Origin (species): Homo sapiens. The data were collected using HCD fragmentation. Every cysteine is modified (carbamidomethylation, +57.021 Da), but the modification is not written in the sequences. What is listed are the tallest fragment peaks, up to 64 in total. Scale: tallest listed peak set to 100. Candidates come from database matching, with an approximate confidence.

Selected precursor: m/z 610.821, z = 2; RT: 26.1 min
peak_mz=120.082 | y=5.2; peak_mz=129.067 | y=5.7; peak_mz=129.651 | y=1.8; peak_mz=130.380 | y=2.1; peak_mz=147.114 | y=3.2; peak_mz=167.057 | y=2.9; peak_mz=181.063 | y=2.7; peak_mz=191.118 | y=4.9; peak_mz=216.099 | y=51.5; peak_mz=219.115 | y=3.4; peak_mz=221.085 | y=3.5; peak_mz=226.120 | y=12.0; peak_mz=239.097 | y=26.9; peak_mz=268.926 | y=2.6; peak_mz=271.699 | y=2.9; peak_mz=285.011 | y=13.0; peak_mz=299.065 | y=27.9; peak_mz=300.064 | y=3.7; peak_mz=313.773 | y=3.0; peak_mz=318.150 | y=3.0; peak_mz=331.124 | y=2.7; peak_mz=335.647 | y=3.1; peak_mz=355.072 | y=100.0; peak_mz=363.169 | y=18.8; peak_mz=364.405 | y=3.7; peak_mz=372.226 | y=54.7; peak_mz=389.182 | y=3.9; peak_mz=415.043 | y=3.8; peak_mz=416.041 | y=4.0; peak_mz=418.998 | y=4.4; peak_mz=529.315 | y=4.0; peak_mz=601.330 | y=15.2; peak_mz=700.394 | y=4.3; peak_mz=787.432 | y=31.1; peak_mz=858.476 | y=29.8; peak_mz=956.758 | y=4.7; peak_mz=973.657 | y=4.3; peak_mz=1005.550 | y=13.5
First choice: TNFASVTQPQK
Estimated probability: 99%
Other contenders: none
Molecular formula: C53H85N15O18
Intensity explained: 51%
Bonds covered: 7 of 10
Neutral mass: 1219.627 Da
Peak identities: 372.23: y3, 216.10: b2, 787.43: y7, 858.48: y8, 363.17: b3, 601.33: y5, 1005.55: y9, 226.12: int(QP), 120.08: imm. F, 191.12: int(FA-CO), 700.39: y6, 219.12: int(FA), 147.11: y1